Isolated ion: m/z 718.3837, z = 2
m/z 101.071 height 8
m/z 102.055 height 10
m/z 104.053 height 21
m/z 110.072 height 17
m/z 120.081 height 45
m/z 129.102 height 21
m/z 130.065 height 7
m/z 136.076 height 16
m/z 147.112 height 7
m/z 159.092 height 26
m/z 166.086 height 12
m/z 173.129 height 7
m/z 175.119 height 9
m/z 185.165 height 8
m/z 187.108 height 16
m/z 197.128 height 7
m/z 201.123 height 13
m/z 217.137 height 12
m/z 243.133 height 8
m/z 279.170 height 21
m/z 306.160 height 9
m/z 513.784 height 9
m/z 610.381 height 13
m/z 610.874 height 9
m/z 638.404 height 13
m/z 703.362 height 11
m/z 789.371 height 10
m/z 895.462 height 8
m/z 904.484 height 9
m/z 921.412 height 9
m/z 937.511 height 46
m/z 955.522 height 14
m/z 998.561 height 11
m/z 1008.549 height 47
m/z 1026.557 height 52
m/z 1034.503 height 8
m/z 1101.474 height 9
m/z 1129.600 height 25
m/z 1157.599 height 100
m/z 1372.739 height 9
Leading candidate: TRLPGISETAMIF (very likely, 90%)
PTMs: none | Chemical formula: C64H106N16O19S | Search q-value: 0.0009 | Source protein: succinate dehydrogenase (NEMVEDRAFT_v1g113343, A7SCJ3) | Protein positions: 352-364 | Species: Nematostella vectensis | Precursor neutral mass: 1434.753 Da
What each peak is: {"1157.599": "b11", "1026.557": "b10", "1008.549": "b10-H2O", "937.511": "b9-H2O", "120.081": "imm. F", "1129.600": "a11", "104.053": "imm. M", "279.170": "y2", "955.522": "b9", "201.123": "internal IS", "638.404": "b6", "166.086": "y1", "998.561": "a10", "102.055": "imm. E", "513.784": "b10++", "173.129": "internal IS-CO"}

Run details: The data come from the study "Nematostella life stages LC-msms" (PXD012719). This one is from Nematostella vectensis. Proteins were digested with trypsin. The instrument used was Q Exactive. Note that fragments of known charge are reported as if singly charged.